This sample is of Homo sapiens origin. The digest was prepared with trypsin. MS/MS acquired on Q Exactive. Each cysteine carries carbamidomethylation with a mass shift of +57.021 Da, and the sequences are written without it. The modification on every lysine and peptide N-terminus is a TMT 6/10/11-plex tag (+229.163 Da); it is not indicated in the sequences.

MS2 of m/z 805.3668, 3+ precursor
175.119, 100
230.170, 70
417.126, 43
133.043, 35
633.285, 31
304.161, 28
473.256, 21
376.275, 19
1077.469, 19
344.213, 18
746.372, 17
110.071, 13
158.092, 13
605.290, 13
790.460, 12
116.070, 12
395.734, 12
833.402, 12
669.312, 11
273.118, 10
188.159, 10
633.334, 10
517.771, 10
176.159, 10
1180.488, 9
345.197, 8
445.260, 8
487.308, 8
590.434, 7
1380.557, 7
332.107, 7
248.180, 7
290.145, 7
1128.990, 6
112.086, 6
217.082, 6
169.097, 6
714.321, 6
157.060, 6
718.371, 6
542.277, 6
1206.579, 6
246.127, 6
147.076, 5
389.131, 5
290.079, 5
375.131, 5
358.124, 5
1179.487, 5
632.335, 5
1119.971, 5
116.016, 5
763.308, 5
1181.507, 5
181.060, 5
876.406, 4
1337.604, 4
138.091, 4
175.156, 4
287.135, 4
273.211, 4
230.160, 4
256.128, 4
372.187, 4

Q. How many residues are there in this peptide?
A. Length: 16 residues.

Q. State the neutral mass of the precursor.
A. 2413.079 Da, obtained as 3 × (m/z − 1.00728).

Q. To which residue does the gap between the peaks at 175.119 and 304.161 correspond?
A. Gap of 129.042 observed, consistent with residue mass 129.043 for glutamate (E).

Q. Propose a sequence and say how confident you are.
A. {"NECISEDMGDEDKEER": "99%"}

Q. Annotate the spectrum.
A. {"175.119": "y1", "230.170": "whole tag", "417.126": "internal GDED", "133.043": "immonium C(cam)", "633.285": "b3", "304.161": "y2", "473.256": "b2", "1077.469": "b7", "344.213": "b1", "746.372": "b4", "158.092": "y1-NH3", "605.290": "a3", "790.460": "y4", "395.734": "y4^2", "833.402": "b5", "669.312": "y9^2", "517.771": "y6^2", "445.260": "a2", "487.308": "internal KE", "1380.557": "b10", "332.107": "internal SED", "112.086": "immonium R-NH3", "217.082": "internal SE", "718.371": "a4", "1206.579": "y8", "290.079": "internal EC", "287.135": "y2-NH3"}

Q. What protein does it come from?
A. BRCA1-A complex subunit RAP80 (UIMC1, Q96RL1), residues 346 to 361.

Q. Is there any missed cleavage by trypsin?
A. The peptide has 1, after K13.